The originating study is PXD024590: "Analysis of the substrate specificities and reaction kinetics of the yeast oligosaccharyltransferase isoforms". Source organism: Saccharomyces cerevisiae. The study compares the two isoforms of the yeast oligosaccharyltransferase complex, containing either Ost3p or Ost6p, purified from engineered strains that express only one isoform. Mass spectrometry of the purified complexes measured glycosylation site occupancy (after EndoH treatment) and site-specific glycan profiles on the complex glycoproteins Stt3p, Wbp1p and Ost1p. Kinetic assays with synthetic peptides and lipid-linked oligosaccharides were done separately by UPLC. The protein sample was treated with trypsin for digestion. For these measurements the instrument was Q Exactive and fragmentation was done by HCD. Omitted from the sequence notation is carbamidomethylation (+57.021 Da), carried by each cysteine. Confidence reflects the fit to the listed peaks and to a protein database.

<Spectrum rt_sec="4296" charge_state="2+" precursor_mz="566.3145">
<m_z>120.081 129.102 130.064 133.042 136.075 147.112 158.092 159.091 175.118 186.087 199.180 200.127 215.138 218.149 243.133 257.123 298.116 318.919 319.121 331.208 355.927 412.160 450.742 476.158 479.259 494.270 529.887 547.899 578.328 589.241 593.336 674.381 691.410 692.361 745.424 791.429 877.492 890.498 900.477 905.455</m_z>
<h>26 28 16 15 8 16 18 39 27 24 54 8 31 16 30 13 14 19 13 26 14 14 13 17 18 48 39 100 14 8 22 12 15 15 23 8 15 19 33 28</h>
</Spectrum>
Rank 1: ILCWELVAK [98%]
Elemental formula: C53H86N12O13S; Error: -1.2 ppm; Share of listed intensity explained: 24%; Bond coverage: 4 of 8; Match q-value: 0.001; Protein: Chitin synthase 2 (CHS2, P14180); Organism: Saccharomyces cerevisiae
Ions assigned:
129.102: y1-H2O+
133.042: immonium C(cam)
147.112: y1+
159.091: immonium W
199.180: a2+
218.149: y2+
745.424: y6+
905.455: y7+